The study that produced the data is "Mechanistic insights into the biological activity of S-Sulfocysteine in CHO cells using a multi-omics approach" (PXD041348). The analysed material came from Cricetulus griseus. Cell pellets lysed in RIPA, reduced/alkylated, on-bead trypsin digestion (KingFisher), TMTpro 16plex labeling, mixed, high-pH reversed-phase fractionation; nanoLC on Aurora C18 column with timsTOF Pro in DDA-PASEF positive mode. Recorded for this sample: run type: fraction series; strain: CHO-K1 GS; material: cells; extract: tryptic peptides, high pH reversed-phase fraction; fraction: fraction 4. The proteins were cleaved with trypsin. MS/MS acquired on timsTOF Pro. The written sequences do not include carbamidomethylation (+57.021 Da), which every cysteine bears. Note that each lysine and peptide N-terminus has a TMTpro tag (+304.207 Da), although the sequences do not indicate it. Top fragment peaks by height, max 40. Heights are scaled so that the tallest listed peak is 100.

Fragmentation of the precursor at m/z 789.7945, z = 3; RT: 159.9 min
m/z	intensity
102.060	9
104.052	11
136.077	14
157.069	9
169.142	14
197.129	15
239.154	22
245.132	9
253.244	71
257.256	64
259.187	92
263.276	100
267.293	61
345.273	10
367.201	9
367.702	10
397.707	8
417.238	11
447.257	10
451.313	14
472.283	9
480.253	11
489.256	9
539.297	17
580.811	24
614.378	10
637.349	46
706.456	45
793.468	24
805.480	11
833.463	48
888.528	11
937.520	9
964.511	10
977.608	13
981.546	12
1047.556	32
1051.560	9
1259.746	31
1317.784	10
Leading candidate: SSSAPVMLTVLALSPASK
Match probability: 90%
Mods: only the fixed ones
Monoisotopic mass: 2366.3740 Da
Error: -5.2 ppm
Share of listed intensity explained: 18%
Bond coverage: 6 of 17
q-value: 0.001
Identified fragments: 451.313: y1; 793.468: y5; 977.608: y7; 637.349: b4; 833.463: b6; 964.511: b7; 104.052: immonium M